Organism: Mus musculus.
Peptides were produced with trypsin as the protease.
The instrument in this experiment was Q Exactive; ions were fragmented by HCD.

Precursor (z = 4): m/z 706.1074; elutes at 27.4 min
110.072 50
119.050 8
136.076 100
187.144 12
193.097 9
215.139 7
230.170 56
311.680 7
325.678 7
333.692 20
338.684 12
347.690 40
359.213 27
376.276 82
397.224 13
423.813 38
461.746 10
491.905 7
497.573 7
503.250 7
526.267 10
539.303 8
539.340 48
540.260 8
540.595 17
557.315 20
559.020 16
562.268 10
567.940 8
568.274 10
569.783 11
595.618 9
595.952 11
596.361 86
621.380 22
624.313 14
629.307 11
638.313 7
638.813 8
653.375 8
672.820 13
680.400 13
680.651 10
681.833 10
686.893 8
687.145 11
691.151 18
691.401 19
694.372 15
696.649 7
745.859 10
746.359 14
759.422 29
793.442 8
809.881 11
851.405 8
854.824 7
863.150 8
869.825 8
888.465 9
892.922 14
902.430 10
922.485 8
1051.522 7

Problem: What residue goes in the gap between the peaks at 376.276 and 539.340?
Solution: Gap of 163.064 observed, consistent with residue mass 163.063 for tyrosine (Y).

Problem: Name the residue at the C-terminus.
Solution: K, lysine.

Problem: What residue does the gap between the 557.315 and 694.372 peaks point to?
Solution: The interval measures 137.057 and matches histidine (H), residue mass 137.059.

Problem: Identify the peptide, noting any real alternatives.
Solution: [+229.1629]-EPTHVEESHSQQTTLEYGYK[+229.1629], probability 99%

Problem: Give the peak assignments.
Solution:
H immonium 110.072
Y immonium 136.076
internal TL-CO 187.144
internal TL 215.139
whole tag 230.170
b4-H2O++ 338.684
b4++ 347.690
b1 359.213
y1 376.276
b5++ 397.224
b6++ 461.746
b11+++ 497.573
b7++ 526.267
b3-H2O 539.303
y2 539.340
b12+++ 540.260
b3 557.315
b8++ 569.783
y3 596.361
b9-H2O++ 629.307
b9++ 638.313
b9++ isotope 638.813
b10-H2O++ 672.820
b10++ 681.833
b4 694.372
b11++ 745.859
b11++ isotope 746.359
y4 759.422
b5 793.442
b12++ 809.881
b13-H2O++ 851.405
y5 888.465
b14-NH3++ 902.430
b6 922.485
b7 1051.522

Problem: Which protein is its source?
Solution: Titin (Ttn, A2ASS6), residues 720 to 739.

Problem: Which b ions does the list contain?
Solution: b1, b3, b4, b5, b6, b7, b8, b9, b10, b11 and b12.

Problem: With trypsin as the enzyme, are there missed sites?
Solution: The peptide contains none.

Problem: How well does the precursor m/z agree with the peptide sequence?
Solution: theoretical_mz=706.1066; error=+1.2 ppm.